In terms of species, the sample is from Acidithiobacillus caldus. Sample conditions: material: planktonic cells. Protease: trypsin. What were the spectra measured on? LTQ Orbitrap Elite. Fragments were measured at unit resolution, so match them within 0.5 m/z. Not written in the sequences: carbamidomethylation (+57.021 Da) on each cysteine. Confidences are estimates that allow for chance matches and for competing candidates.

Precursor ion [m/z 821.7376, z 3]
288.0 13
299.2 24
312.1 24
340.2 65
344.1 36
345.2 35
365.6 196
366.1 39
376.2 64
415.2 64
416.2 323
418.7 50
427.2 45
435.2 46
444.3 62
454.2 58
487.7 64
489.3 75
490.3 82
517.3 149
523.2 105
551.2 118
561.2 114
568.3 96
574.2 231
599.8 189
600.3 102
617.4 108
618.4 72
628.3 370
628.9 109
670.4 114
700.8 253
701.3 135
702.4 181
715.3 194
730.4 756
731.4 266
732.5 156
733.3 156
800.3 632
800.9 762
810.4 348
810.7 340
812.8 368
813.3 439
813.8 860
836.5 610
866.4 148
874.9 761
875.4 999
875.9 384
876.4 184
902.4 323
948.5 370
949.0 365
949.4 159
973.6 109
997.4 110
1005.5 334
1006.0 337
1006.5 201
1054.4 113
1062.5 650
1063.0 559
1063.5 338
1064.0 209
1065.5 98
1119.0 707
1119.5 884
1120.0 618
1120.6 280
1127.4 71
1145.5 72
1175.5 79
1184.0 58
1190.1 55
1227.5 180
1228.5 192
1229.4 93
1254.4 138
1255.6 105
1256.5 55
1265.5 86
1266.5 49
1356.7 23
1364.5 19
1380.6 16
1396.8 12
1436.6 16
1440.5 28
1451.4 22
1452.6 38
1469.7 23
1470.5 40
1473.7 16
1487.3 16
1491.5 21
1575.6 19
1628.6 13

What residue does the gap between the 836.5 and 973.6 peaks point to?
Difference 137.1, in line with histidine (H) (residue mass 137.1).

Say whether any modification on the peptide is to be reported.
No, none.

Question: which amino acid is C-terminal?
R = arginine.

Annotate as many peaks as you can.
312.1 [a3+] | 340.2 [b3+] | 418.7 [y8++] | 427.2 [y4-NH3+] | 444.3 [y4+] | 454.2 [b4+] | 551.2 [b5-NH3+ or y10++] | 568.3 [b5+] | 599.8 [y11++] | 628.3 [y12++] | 702.4 [y13++] | 715.3 [b6+] | 836.5 [y8+] | 875.4 [y16++] | 948.5 [y17++] | 973.6 [y9+] | 1005.5 [y18++] | 1062.5 [y19++] | 1119.5 [y20++] | 1265.5 [b11+] | 1266.5 [b11+ isotope]

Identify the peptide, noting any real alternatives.
1. PEINNFTMNFGPQHPSAHGVLR: 0.99

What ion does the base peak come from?
The ion y16++ gives the peak at m/z 875.4; it corresponds to the last 16 residues (TMNFGPQHPSAHGVLR), charge 2+.

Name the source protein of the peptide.
NADH-quinone oxidoreductase subunit D (nuoD, A0A1E7YTT4), residues 2 to 23.

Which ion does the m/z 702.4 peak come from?
m/z 702.4 represents y13++, namely the last 13 residues (FGPQHPSAHGVLR), charge 2+.

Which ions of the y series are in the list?
y4, y8, y9, y11, y12, y13, y16, y17, y18, y19 and y20.